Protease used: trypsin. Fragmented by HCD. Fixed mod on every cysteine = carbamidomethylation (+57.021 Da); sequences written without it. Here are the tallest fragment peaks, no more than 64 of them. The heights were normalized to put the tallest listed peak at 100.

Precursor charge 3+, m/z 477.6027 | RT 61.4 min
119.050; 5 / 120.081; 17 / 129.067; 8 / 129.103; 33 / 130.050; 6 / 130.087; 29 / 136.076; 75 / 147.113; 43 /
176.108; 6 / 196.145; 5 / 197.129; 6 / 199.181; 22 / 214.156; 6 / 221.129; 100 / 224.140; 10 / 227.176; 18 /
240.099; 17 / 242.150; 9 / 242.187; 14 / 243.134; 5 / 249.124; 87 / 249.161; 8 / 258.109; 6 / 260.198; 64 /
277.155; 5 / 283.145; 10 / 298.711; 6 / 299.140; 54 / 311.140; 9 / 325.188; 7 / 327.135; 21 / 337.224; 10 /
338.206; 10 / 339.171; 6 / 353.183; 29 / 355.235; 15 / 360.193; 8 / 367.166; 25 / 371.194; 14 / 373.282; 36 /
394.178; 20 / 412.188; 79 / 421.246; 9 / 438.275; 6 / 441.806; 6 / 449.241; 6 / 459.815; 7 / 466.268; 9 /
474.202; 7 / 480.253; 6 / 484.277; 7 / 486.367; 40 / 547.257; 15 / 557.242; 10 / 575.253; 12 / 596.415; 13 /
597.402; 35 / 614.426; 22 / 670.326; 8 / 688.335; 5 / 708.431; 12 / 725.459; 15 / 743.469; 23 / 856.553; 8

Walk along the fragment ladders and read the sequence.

Neutral precursor mass: 1429.786 Da, from m/z 477.6027 at charge 3+.

y series, C-terminal residue first, counted from water plus a proton (19.018):
y1 147.113: +128.095 = K
y2 260.198: +113.085 = L/I
y3 373.282: +113.084 = L/I
y4 486.367: +113.085 = L/I
y5 614.426: +128.059 = Q
y6 743.469: +129.043 = E
y7 856.553: +113.084 = L/I
Step from the last y ion to MH+: 574.24 = an open gap

Beginning at a proton (1.007), read the b ions from the N-terminus:
b2 249.124: +248.117 = possibly F + T
b3 412.188: +163.064 = Y
b4 575.253: +163.065 = Y
b5 688.335: +113.082 = L/I

So far the sequence reads <248.117>YYLEQLLLK, with masses in place of the unread parts. I and L are not distinguished.

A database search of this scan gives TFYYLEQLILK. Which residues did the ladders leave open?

TF weighs 248.116, for the gap of 248.117.
The peptide's calculated mass is 1429.786 Da.

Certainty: 99%
Peak assignments:
y1 147.113
y2 260.198
y3 373.282
y4 486.367
y5 614.426
y6 743.469
y7 856.553
b2 249.124
b3 412.188
b4 575.253
b5 688.335
y1-H2O 129.103
y1-NH3 130.087
y2-H2O 242.187
y5-NH3 597.402
y6-H2O 725.459
b3-H2O 394.178
b4-H2O 557.242
b5-H2O 670.326
a2 221.129
a4 547.257
internal LI-CO 199.181
internal QL-CO 214.156
internal LI 227.176
internal EQ-H2O 240.099
internal QL 242.150
internal LE 243.134
internal YL-CO 249.161
internal EQ 258.109
internal YL 277.155
internal FY-CO 283.145
internal YY-CO 299.140
internal FY 311.140
internal YY 327.135
internal LEQ-H2O 353.183
internal QLI 355.235
internal LEQ 371.194
internal FYY 474.202
internal LEQL 484.277
immonium F 120.081
immonium Y 136.076